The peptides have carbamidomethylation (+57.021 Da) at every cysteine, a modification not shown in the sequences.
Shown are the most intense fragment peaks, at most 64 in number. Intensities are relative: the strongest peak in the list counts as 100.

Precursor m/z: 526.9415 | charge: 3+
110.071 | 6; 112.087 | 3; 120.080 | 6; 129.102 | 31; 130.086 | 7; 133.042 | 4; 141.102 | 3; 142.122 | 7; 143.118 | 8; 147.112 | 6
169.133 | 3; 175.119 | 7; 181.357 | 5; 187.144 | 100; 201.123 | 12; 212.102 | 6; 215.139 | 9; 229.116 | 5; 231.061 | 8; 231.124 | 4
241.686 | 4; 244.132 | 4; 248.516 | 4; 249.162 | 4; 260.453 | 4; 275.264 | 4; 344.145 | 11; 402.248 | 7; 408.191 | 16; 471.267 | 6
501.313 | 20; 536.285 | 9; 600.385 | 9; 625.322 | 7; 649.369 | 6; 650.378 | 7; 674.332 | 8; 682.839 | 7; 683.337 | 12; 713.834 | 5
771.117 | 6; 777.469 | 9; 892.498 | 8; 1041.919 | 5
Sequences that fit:
* TIDDLEDKLKCTK (confidence 0.99)
Modifications: only the fixed ones
Error: +3.5 ppm
Precursor neutral mass: 1577.803 Da
Residues whose order the peaks leave open: T1-I2, D4-E6, C11-T12
Peak annotations: y1 +K 147.11; y3 +CT 408.19; y4 +K 536.29; y5 +L 649.37; y6 +K 777.47; y7 +D 892.50; y10(2+) +DLE 625.32; y11(2+) +D 682.84; b2 +TI 215.14; y1-18 129.10; y1-17 130.09; y11-17(2+) 674.33; a2 187.14; int ID-28 201.12; int ID 229.12; int DD 231.06; int IDD 344.15; imm. C(cam) 133.04; y11(2+)+i 683.34

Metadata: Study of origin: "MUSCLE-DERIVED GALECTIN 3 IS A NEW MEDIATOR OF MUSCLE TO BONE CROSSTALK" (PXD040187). The sample was obtained from Mus musculus. Digestion protease: trypsin. Instrument of acquisition: Q Exactive.